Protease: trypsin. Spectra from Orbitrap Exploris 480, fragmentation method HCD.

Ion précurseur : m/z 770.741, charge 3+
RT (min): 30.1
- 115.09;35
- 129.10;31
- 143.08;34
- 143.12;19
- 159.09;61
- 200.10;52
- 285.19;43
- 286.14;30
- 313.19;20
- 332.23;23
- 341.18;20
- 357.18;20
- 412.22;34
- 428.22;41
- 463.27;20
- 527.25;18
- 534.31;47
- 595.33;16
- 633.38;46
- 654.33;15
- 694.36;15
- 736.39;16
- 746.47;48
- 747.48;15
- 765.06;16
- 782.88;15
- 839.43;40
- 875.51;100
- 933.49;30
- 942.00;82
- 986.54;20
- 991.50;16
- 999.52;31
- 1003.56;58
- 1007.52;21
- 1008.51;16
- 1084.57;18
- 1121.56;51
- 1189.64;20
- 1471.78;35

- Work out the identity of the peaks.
  a2 at 115.09; y1-H2O at 129.10; b2 at 143.08; Imm-W at 159.09; b3 at 200.10; a4 at 285.19; internal GLD at 286.14; b4 at 313.19; y3 at 332.23; internal PDK at 341.18; internal AGLD at 357.18; internal PDKA at 412.22; b5 at 428.22; y4 at 463.27; y5 at 534.31; y10^2 at 595.33; y6 at 633.38; b13^2 at 654.33; y13^2 at 736.39; y7 at 746.47; p-NH3^3 at 765.06; b15^2 at 782.88; b9 at 839.43; y8 at 875.51; y17-NH3^2 at 933.49; y17^2 at 942.00; y9-NH3 at 986.54; y18^2 at 999.52; y9 at 1003.56; b11 at 1007.52; y20^2 at 1084.57; b12 at 1121.56; y10 at 1189.64; y13 at 1471.78

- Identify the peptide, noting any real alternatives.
  AAGLDPDKAPANWQELVAMGKK [0.99]

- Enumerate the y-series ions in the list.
  y3, y4, y5, y6, y7, y8, y9, y10, y13, y17, y18 and y20.

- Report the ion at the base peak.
  m/z 875.51 corresponds to y8, i.e. the last 8 residues (ELVAMGKK), charge 1+.

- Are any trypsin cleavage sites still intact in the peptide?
  2 skipped, after K8 and K21.

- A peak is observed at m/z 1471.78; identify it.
  The peak at m/z 1471.78 is y13: the last 13 residues (PANWQELVAMGKK), charge 1+.